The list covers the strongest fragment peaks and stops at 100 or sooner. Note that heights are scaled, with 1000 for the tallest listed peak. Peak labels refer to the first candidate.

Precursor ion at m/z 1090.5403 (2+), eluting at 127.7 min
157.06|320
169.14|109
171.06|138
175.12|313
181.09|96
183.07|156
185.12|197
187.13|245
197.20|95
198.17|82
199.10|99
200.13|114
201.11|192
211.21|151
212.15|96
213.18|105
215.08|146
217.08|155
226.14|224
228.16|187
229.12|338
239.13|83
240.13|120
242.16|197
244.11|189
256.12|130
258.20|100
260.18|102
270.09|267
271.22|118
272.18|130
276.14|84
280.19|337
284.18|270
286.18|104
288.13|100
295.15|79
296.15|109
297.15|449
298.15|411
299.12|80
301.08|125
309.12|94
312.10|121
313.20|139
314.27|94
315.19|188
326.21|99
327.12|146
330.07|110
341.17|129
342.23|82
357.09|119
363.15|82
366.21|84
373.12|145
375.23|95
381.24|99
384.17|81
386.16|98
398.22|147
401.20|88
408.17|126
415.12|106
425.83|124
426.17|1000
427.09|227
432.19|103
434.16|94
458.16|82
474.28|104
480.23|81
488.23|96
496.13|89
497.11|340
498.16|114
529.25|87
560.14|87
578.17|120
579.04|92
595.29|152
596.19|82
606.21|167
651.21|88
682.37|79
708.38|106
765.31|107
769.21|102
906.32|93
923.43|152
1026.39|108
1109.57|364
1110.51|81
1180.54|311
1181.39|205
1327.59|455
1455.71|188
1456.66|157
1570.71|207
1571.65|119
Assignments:
175.12	y1+ +R
288.13	y2+ +I
375.23	y3+ +S
432.19	y4+ +G
595.29	y5+ +Y
708.38	y6+ +I
923.43	y8+ +NT
1109.57	y10+ +GE
1180.54	y11+ +A
1327.59	y12+ +F
1455.71	y13+ +K
1570.71	y14+ +D
426.17	b3+ +[Gln->pyro-Glu]-QWQ
497.11	b4+ +A
157.06	y1-H2O+
280.19	b2-H2O+
408.17	b3-H2O+
480.23	b4-NH3+
270.09	a2+
398.22	a3+
427.09	b3+ M+1
498.16	b4+ M+1
1181.39	y11+ M+1
1456.66	y13+ M+1
1571.65	y14+ M+1
Top candidate: [Gln->pyro-Glu]-QWQAIDKFAGENTIYGSIR
Match confidence: confident
Alternatives: nothing close
PTMs: cyclisation to pyroglutamate on the N-terminus; Elemental formula: C99H146N26O30; Bonds covered: 14 of 18; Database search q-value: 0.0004; Protein match: Sulfite reductase [NADPH] hemoprotein beta-component (cysI, Q8X7U2); Location: 95-113; Precursor neutral mass: 2179.066 Da; Residues the ladder does not order: Q1-Q3, G10-E11, N12-T13

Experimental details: Organism of origin: Escherichia coli. Recorded for this sample: material: cells. The enzyme used for digestion was trypsin. Acquired on Orbitrap Fusion Lumos. The fragment scans are low resolution (about ±0.5 m/z).